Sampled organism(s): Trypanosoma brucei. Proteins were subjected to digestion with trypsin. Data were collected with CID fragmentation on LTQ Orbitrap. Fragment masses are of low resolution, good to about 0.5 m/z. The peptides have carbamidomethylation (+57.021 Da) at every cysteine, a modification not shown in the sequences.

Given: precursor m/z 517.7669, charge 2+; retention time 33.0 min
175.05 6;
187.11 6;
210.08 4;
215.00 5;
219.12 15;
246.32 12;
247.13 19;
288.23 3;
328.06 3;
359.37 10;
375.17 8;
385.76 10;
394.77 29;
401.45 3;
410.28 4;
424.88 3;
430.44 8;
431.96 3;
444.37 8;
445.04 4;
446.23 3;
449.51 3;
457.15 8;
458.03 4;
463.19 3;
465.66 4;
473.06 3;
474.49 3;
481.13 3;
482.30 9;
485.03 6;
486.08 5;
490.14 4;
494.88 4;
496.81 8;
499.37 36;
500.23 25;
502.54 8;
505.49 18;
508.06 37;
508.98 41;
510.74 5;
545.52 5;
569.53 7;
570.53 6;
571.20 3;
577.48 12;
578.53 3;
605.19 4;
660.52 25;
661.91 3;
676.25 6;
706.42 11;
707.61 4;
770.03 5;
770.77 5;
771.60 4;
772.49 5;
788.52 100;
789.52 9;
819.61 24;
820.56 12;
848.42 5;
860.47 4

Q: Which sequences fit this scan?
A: FVQDDAIAR
Estimated probability: 0.99

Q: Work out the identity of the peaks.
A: 246.32 y2, 359.37 y3, 430.44 y4, 545.52 y5, 660.52 y6, 788.52 y7, 394.77 y7 2+, 444.37 y8 2+, 247.13 b2, 789.52 b7, 860.47 b8, 772.49 b7-NH3, 508.98 p-H2O 2+

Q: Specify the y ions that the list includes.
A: y2, y3, y4, y5, y6, y7 and y8.

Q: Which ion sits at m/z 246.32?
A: m/z 246.32 is labelled y2, which refers to the last 2 residues (AR), charge 1+.

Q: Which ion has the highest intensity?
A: m/z 788.52, ion y7, the last 7 residues (QDDAIAR), charge 1+.